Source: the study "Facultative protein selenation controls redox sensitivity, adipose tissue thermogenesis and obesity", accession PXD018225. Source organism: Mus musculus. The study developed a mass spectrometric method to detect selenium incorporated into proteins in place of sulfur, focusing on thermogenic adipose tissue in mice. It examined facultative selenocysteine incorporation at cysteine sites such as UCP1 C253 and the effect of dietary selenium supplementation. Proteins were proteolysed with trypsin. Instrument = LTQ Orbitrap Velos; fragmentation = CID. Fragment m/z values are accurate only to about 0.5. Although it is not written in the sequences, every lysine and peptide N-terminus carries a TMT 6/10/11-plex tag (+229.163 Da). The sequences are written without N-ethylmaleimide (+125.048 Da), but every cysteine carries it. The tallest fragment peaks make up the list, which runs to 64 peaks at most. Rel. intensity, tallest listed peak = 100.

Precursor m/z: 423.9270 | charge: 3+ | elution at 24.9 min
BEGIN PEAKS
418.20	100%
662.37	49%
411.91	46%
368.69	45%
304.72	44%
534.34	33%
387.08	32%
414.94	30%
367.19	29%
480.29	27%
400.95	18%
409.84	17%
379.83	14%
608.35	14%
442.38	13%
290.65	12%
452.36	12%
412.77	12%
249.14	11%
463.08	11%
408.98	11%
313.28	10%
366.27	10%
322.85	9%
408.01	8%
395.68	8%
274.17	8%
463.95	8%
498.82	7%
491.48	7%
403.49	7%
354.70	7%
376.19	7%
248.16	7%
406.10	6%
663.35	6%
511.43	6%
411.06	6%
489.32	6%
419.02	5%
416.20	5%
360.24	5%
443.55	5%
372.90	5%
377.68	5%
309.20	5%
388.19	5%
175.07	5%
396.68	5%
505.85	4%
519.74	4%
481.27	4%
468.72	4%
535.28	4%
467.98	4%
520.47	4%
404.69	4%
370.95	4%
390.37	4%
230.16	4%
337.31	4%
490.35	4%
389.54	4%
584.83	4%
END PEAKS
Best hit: HLQQFLVR
Posterior probability: 99%
Modifications: only the fixed ones; Monoisotopic mass: 1268.7556 Da; Precursor mass error: +2.8 ppm; Matched intensity: 50%; Backbone bonds with an ion: 7 of 7; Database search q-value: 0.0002; Precursor neutral mass: 1268.759 Da; Order not shown by the fragments: none
Labelled peaks: {"precursor-H2O+++": 418.20, "y5": 662.37, "b4++": 368.69, "b3++": 304.72, "y4": 534.34, "b1": 367.19, "b2": 480.29, "b3": 608.35, "b5++": 442.38, "y7++ or a2": 452.36, "y6++": 395.68, "y2": 274.17, "b6++": 498.82, "y5 13C": 663.35, "y1": 175.07, "b2 13C": 481.27, "y4 13C": 535.28}